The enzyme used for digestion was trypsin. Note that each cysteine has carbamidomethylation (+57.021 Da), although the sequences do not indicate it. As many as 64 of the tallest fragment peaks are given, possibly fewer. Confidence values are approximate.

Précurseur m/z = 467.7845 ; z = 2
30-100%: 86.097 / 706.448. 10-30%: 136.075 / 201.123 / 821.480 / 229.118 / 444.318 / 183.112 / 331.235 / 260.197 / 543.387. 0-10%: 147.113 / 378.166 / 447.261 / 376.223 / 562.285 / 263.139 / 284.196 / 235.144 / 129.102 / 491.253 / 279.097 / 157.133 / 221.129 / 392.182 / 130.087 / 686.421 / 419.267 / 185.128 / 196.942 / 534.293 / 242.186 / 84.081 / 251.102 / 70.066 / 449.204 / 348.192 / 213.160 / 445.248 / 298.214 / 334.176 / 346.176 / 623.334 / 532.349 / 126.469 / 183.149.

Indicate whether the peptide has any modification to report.
No reportable modification.

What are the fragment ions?
  84.08 immonium K-NH3
  86.10 immonium L/I
  129.10 y1-H2O
  130.09 y1-NH3
  136.08 immonium Y
  147.11 y1
  157.13 internal-LA-CO
  185.13 internal-LA
  201.12 a2
  213.16 internal-VL
  229.12 b2
  235.14 internal-YV-CO
  242.19 y2-H2O
  251.10 internal-DY-CO
  260.20 y2
  263.14 internal-YV
  279.10 internal-DY
  284.20 internal-VLA
  298.21 internal-LAL
  331.24 y3
  376.22 internal-YVL
  378.17 internal-DYV
  392.18 b3
  444.32 y4
  447.26 internal-YVLA
  491.25 b4
  543.39 y5
  706.45 y6
  821.48 y7

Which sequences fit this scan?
{"LDYVLALK": "confident, 99%"}

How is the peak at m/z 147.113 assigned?
Ion y1 is the peak at m/z 147.113: the last residue (K), charge 1+.

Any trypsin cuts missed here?
Count: 0.